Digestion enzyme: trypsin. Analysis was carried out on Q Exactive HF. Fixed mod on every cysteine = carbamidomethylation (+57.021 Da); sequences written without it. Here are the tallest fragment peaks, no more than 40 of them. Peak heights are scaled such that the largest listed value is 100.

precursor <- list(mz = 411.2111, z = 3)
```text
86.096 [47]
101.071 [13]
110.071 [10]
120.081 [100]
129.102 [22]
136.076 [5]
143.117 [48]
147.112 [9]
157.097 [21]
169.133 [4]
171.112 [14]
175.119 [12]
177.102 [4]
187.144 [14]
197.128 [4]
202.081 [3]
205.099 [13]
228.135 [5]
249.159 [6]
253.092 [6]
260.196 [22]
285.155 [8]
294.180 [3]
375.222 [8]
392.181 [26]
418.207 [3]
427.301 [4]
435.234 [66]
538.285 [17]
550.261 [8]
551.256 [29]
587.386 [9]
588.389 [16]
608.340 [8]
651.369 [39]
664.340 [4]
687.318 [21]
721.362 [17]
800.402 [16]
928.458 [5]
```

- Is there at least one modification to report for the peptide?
  No, nothing to report.

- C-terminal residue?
  Arginine (R).

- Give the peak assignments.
  175.12 y1+, 435.23 y3+, 550.26 y4+, 687.32 y5+, 800.40 y6+, 928.46 y7+, 205.10 b2+, 418.21 y3-NH3+, 177.10 a2+, 129.10 internal GV-CO, 157.10 internal GV, 228.14 internal VQ, 253.09 internal HD, 285.16 internal GVQ, 86.10 imm(L/I), 101.07 imm(Q), 110.07 imm(H), 120.08 imm(F), 136.08 imm(Y)

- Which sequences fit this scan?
  FGVQIHDPYR, probability 99%

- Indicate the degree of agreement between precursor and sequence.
  The calculated m/z comes out at 411.2121, for an error of -2.5 ppm.

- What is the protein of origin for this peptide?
  Prolyl endopeptidase (W8GKU3), residues 22 to 31.